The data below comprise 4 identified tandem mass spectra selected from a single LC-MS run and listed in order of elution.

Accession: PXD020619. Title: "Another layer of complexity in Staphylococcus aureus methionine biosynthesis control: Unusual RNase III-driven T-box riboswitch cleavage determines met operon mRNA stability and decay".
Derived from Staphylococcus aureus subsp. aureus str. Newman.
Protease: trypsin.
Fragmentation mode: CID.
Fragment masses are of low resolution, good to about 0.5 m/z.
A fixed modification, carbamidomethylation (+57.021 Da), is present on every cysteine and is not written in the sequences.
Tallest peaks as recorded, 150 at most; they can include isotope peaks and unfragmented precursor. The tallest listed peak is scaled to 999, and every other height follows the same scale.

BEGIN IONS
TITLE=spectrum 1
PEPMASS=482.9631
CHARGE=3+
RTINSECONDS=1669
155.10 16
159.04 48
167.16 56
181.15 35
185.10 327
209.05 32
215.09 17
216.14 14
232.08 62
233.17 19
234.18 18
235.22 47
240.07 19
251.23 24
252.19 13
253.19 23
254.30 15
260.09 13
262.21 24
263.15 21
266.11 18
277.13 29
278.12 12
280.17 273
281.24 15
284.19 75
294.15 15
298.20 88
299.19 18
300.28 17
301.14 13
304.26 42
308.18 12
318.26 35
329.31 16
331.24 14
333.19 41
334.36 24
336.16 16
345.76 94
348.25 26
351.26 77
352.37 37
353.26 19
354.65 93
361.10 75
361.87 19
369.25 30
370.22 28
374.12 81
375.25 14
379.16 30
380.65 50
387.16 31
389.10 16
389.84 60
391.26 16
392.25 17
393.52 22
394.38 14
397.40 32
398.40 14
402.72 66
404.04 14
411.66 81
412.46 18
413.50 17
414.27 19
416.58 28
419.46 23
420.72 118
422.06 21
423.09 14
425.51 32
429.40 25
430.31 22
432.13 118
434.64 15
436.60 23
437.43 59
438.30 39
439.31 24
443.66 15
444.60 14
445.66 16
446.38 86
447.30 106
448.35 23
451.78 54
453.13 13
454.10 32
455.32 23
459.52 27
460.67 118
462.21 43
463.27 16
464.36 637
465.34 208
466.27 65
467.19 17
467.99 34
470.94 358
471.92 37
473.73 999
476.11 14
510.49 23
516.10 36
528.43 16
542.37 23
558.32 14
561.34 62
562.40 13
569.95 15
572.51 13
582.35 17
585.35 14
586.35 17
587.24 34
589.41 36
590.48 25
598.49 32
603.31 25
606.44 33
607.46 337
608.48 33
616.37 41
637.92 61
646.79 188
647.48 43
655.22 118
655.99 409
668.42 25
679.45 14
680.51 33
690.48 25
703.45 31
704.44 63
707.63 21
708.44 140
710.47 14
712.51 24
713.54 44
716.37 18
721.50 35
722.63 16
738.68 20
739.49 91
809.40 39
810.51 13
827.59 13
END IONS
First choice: K[Label:13C(6)15N(2)]PGTPNK[Label:13C(6)15N(2)]TPLLEK[Label:13C(6)15N(2)] (confident)
Elemental formula: C46[13C]18H111N11[15N]6O19 | Precursor mass error: +0.5 ppm | Precursor neutral mass: 1445.867 Da
Explained peaks:
y12 2+: 655.99
y8-H2O 2+: 470.94
y5: 607.46
b12 2+ or y12-H2O 2+: 646.79
y6: 708.44
b8 2+: 420.72
b9-H2O 2+ or b9-NH3 2+: 460.67
y6-H2O 2+: 345.76
y6 2+: 354.65
b7: 739.49
b4-H2O: 374.12
y2: 284.19
y5 isotope: 608.48
b6: 603.31
b4-H2O isotope: 375.25

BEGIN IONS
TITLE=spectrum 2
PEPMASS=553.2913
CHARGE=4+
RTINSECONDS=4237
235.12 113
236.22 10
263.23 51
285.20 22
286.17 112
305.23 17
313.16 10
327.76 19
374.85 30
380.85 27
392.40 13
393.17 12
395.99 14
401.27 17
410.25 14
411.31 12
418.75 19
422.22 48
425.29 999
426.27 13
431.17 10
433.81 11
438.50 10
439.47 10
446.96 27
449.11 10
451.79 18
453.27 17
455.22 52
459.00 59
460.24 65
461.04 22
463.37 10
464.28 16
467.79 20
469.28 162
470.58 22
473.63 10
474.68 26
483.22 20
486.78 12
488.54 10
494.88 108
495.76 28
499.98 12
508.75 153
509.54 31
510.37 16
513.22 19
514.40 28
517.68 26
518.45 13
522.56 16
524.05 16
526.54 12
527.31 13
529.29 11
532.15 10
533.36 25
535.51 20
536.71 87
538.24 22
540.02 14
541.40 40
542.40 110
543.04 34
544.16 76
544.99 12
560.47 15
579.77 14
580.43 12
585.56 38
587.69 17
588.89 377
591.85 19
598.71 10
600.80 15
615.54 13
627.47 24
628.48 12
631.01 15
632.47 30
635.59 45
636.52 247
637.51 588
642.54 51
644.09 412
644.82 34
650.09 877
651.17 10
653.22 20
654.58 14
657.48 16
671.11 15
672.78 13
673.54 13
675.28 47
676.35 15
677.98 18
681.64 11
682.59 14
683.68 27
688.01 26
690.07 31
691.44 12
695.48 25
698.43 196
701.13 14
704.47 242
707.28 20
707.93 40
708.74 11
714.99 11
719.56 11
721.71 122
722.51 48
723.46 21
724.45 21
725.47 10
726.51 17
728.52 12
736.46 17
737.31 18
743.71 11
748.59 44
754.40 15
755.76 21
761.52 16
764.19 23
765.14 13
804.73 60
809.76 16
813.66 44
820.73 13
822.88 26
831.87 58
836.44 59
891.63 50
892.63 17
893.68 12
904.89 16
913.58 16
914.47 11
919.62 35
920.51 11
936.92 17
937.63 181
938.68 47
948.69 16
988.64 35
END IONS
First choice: VYGK[Label:13C(6)15N(2)]EPPGTPPMTVPHLDTR[Label:13C(6)15N(4)] (confident)
Elemental formula: C86[13C]12H154N20[15N]6O29S | Precursor mass error: +1.8 ppm | Precursor neutral mass: 2209.136 Da
Explained peaks:
y11 3+: 425.29
y18 3+: 650.09
y11 2+: 637.51
y10 2+: 588.89
y19 3+: 704.47
b9 2+: 469.28
b10-H2O 2+: 508.75
a2: 235.12
y2: 286.17
b8: 836.44
b2: 263.23
y15 2+: 813.66
y4: 514.40
y12 2+: 688.01

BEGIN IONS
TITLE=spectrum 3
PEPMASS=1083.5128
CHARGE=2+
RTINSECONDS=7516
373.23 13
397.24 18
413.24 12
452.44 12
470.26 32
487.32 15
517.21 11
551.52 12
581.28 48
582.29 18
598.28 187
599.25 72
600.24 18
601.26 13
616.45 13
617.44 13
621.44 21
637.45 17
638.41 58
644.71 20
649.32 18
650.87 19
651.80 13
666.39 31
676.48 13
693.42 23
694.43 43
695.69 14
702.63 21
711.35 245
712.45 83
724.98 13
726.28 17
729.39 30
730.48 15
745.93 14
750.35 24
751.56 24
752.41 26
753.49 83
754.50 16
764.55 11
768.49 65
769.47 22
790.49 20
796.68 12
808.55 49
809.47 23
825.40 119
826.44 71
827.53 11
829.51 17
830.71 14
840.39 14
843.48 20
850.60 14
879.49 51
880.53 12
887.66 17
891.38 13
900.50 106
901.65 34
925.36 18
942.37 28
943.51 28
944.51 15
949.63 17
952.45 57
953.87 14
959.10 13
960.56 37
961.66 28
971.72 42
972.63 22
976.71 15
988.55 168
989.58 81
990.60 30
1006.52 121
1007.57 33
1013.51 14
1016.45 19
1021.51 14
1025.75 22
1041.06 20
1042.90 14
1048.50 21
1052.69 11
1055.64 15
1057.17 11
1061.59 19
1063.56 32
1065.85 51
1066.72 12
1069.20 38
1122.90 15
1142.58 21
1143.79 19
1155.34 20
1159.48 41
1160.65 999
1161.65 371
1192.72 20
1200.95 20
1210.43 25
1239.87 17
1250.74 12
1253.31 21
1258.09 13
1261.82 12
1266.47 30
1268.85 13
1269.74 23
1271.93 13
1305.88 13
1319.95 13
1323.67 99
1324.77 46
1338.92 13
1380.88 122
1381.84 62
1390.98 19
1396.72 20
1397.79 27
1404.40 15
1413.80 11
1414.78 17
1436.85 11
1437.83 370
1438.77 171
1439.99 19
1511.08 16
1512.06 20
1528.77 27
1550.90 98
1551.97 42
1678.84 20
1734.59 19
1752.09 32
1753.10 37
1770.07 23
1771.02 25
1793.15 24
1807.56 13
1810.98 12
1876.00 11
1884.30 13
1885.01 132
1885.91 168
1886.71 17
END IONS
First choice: EPFNQLGGYPYFDQIDPR[Label:13C(6)15N(4)] (confident)
Elemental formula: C94[13C]6H138N20[15N]4O30 | Precursor mass error: +0.8 ppm | Precursor neutral mass: 2165.011 Da
Explained peaks:
y9: 1160.65
y9 isotope: 1161.65
y12: 1437.83
b6-H2O: 711.35
b5-H2O: 598.28
y12 isotope: 1438.77
b16 isotope: 1885.91
b9-H2O: 988.55
b16: 1885.01
y11: 1380.88
b9: 1006.52
b8-H2O: 825.40
y7: 900.50
y10: 1323.67
y13: 1550.90
y6: 753.49
b9-H2O isotope: 989.58
b7-H2O: 768.49
y11 isotope: 1381.84
y5: 638.41
y10 isotope: 1324.77
y13 isotope: 1551.97
y7 isotope: 901.65
b9 isotope: 1007.57
b4-H2O: 470.26
y8: 1063.56
b6: 729.39
b13: 1528.77
y9-H2O: 1142.58
y5-NH3: 621.44
b8: 843.48
y6 isotope: 754.50
b6 isotope: 730.48

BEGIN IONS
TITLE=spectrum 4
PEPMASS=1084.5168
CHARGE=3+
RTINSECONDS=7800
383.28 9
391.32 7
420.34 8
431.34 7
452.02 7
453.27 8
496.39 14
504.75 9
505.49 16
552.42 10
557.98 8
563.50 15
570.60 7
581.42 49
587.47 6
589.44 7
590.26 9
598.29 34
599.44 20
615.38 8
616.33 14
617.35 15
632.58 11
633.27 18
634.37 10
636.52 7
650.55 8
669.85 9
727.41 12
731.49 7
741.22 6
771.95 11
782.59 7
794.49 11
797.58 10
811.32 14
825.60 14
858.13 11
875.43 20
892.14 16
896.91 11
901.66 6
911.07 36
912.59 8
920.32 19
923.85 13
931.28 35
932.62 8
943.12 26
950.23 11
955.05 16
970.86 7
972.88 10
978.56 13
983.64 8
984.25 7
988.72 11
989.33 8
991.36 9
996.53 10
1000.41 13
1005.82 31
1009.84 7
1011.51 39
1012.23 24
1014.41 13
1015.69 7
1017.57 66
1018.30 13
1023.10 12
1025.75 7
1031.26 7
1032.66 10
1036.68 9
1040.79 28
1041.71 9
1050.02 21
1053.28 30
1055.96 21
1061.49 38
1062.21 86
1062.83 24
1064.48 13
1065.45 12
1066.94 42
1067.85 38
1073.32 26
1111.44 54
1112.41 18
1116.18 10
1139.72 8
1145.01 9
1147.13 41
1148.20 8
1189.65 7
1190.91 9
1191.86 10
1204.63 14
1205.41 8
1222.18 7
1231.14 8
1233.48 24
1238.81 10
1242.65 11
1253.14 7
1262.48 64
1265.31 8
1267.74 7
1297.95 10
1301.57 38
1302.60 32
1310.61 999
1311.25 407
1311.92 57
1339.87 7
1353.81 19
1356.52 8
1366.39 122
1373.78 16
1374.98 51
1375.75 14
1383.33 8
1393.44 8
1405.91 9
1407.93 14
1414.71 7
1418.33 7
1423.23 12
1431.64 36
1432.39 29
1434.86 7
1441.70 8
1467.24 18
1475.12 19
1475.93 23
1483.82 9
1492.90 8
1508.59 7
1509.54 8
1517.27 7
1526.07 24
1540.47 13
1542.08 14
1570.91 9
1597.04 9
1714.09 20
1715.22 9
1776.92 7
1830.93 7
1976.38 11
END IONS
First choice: AMTSNQPDDAVFNFSFEEGIQQYK[Label:13C(6)15N(2)]PLMK[Label:13C(6)15N(2)] (fairly confident)
Elemental formula: C132[13C]12H215N31[15N]4O46S2 | Precursor mass error: -0.0 ppm | Precursor neutral mass: 3250.529 Da
Explained peaks:
b23 2+ or y22 2+: 1310.61
y18 2+: 1111.44
y17 2+: 1061.49
y24 2+: 1431.64
y15 2+: 931.28
y14: 1714.09
y14 isotope: 1715.22